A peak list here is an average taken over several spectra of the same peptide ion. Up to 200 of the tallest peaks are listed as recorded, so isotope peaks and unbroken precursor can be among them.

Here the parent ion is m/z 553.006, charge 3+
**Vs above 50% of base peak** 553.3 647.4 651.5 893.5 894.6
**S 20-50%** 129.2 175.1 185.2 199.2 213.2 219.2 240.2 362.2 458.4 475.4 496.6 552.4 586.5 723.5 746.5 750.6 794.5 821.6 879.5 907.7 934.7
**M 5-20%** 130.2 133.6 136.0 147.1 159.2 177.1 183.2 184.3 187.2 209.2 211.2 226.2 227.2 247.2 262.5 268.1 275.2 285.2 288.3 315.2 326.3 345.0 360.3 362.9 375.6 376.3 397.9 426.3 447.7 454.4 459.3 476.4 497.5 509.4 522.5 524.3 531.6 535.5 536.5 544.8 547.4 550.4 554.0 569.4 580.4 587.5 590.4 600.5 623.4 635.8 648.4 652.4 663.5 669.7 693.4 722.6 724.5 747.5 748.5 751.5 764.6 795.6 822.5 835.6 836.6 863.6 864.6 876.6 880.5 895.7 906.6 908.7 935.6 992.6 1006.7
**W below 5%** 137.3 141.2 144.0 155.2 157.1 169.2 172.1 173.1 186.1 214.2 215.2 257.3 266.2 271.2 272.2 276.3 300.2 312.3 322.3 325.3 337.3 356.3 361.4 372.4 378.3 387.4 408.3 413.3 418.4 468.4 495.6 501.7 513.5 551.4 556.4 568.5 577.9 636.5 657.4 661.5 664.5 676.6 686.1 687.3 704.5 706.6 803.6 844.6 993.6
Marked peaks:
175.1,y1
227.2,b4^2
257.3,a2
271.2,y2-NH3
285.2,b2
288.3,y2
326.3,b6^2
356.3,b3
387.4,y3
397.9,y7^2
454.4,y8^2
458.4,y4
459.3,y4 M+1
547.4,precursor-H2O^3
569.4,y5-NH3
586.5,y5
587.5,y5 M+1
600.5,b11^2
623.4,a6
651.5,b6 or y12^2
723.5,y6
724.5,y6 M+1
750.6,b7
751.5,b7 M+1
794.5,y7
795.6,y7 M+1
863.6,b8
864.6,b8 M+1
907.7,y8
908.7,y8 M+1
934.7,b9
935.6,b9 M+1
1006.7,y9
Hits:
1) QRAPVVVIAHQAVLR	secure
Modified residues: none
Bonds covered: 12 of 14
Residues whose order the peaks leave open: Q1-R2

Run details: The sample comes from Zea mays. Peptide fragmentation: HCD. Fragment masses are of low resolution, good to about 0.5 m/z.